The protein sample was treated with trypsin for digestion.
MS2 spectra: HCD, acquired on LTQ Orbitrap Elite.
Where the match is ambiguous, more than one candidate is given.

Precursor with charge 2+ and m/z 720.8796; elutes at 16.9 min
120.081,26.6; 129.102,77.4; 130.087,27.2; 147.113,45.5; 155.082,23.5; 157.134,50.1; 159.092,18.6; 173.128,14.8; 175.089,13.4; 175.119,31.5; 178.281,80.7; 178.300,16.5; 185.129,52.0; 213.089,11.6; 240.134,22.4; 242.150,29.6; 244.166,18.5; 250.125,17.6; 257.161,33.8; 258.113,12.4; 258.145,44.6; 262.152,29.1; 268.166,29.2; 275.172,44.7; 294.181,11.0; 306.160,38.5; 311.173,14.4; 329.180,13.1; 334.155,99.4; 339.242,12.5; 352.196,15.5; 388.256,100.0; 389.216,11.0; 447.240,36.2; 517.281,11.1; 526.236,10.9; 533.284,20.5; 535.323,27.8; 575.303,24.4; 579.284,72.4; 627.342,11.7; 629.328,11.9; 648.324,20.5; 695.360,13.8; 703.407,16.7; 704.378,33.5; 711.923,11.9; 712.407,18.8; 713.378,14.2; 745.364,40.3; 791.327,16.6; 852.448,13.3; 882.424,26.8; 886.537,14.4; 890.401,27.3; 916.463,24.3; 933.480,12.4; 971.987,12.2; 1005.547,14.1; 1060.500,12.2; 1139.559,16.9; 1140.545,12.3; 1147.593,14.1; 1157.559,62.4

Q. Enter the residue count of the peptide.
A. Length: 14 residues.

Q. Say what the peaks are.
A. y1-18 (129.102), y1-17 (130.087), y1 (147.113), a2 (157.134), b2 (185.129), y2 (250.125), internal PGI (268.166), y11^2+ (579.284), y7 (791.327), y8 (890.401), y10 (1060.500), y11-18 (1139.559), y11-17 (1140.545), y11 (1157.559)

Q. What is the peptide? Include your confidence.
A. AIVPGIVQNSPDCK [99%]